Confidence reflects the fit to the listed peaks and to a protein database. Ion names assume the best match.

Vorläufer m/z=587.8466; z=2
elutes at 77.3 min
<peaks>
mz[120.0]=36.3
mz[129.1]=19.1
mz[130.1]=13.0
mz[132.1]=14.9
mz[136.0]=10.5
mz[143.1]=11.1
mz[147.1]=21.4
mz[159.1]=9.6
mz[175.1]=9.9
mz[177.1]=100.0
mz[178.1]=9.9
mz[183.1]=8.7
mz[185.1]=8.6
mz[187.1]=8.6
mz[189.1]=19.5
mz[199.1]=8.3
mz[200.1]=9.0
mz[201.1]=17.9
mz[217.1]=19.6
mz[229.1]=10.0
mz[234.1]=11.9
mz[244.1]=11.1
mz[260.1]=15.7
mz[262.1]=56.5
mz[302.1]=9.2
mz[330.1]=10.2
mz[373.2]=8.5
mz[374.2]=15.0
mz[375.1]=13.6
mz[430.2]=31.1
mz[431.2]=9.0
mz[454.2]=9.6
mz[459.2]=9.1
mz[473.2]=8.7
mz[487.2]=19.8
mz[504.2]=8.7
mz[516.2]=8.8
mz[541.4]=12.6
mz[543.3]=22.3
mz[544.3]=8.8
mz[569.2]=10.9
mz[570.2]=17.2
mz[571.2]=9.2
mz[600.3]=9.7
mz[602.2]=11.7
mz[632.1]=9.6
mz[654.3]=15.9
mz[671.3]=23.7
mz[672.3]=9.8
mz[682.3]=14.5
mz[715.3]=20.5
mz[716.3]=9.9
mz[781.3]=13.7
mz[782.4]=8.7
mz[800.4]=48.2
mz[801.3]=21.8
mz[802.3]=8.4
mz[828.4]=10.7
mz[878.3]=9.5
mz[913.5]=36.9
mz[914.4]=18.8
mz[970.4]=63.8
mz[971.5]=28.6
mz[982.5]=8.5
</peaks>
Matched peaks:
- 147.1: y1 +K
- 260.1: y2 +I
- 373.2: y3 +L
- 430.2: y4 +G
- 543.3: y5 +I
- 671.3: y6 +Q
- 800.4: y7 +E
- 913.5: y8 +L
- 970.4: y9 +G
- 262.1: b2 +(+57.02)-FG
- 375.1: b3 +L
- 504.2: b4 +E
- 654.3: y6-NH3
- 244.1: b2-H2O
- 177.1: a1
- 234.1: a2
- 120.0: immonium F
- 431.2: y4 13C
- 544.3: y5 13C
- 672.3: y6 13C
- 801.3: y7 13C
- 914.4: y8 13C
- 971.5: y9 13C
ID: (+57.02)-FGLEQIGLIK
Confidence: 85%
Modified residues: carbamidomethylation on the N-terminus; Formula: C55H91N13O15; Bond coverage: 9 of 9; Species: Exaiptasia diaphana; Neutral mass: 1173.679 Da

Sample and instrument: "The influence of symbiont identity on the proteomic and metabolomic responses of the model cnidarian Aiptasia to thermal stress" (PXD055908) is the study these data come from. Sampled organism(s): Exaiptasia diaphana. The proteins had been digested by trypsin. MS2 spectra: HCD, acquired on Orbitrap Fusion Lumos. Fragment tolerance: 0.5 m/z.